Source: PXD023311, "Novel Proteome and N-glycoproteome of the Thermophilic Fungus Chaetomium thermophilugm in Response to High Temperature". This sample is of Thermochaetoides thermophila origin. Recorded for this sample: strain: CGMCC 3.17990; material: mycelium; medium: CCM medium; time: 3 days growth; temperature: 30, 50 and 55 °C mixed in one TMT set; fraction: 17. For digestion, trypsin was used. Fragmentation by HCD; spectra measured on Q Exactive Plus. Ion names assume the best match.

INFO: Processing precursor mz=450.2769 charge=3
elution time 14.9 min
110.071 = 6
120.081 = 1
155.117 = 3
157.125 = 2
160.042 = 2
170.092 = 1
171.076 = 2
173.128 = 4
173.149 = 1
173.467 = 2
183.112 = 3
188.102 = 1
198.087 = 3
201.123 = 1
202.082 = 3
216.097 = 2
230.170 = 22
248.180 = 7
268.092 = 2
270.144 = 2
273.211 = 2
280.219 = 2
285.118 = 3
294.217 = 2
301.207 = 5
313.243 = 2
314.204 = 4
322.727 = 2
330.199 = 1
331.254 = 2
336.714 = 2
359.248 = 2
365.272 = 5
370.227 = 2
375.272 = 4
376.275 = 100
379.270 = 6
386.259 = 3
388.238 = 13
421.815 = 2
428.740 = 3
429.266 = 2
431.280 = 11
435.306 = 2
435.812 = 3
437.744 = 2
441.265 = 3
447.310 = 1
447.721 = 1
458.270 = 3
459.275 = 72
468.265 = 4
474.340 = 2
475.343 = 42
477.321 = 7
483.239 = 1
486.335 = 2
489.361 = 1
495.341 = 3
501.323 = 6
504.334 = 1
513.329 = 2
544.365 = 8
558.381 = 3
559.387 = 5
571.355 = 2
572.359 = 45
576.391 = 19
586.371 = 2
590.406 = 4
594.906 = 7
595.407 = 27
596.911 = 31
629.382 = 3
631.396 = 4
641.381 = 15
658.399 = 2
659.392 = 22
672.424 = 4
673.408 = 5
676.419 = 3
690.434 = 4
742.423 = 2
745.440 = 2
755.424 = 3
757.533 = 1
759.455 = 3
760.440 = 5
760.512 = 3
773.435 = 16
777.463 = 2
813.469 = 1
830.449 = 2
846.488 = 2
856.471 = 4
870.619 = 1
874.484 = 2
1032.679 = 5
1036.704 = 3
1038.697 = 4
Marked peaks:
376.275,y1
475.343,y2
576.391,y3
690.434,y4
777.463,y5
301.207,b1
388.238,b2
459.275,b3
572.359,b4
659.392,b5
773.435,b6
874.484,b7
359.248,y1-NH3
558.381,y3-H2O
672.424,y4-H2O
673.408,y4-NH3
336.714,y4-H2O 2+
759.455,y5-H2O
760.440,y5-NH3
370.227,b2-H2O
441.265,b3-H2O
641.381,b5-H2O
755.424,b6-H2O
856.471,b7-H2O
273.211,a1
431.280,a3
544.365,a4
631.396,a5
745.440,a6
846.488,a7
173.128,int(LS-CO)
183.112,int(LS-H2O)
188.102,int(NT-CO)
198.087,int(NT-H2O)
201.123,int(LS)
202.082,int(SN)
216.097,int(NT)
230.170,tag ion
ID: [TMT6plex]-ASALSNTVK[TMT6plex], 99%
PTMs: a TMT 6/10/11-plex tag on the N-terminus and a TMT 6/10/11-plex tag on K9
Calculated mass: 1347.8128 Da
Precursor error: -2.9 ppm
Bond coverage: 8 of 8
From protein: Proliferating cell nuclear antigen (CTHT_0061010, G0SF70)
Taxon: Chaetomium thermophilum
Measured neutral mass: 1347.809 Da
Stretches of unproven order: none